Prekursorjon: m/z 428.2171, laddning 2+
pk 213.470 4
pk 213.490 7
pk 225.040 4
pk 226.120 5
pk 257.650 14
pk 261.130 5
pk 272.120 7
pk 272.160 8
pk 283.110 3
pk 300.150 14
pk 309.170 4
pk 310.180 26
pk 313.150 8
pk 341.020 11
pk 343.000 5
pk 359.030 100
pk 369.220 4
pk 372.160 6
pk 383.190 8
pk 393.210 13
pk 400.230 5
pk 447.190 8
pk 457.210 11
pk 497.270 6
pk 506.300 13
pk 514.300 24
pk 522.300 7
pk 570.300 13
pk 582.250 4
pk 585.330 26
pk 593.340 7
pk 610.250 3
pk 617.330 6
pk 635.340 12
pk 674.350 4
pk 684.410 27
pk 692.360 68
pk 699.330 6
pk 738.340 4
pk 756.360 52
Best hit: VGELM[Oxidation]YK
Chance of being right: 0.99
Runners-up: none close
Theoretical neutral mass: 854.4208 Da; Observed mass: 854.420 Da
Matched peaks: 310.180 -> y2 | 447.190 -> int(GELM[Oxidation]) | 457.210 -> y3 | 506.300 -> y4-CH4SO | 570.300 -> y4 | 635.340 -> y5-CH4SO | 692.360 -> y6-CH4SO | 699.330 -> y5 | 738.340 -> y6-H2O | 756.360 -> y6

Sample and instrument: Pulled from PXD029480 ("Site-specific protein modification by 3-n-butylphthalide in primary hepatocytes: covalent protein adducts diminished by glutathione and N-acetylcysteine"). Derived from Rattus norvegicus. The protease used was trypsin. The measurements were made on Q Exactive HF-X.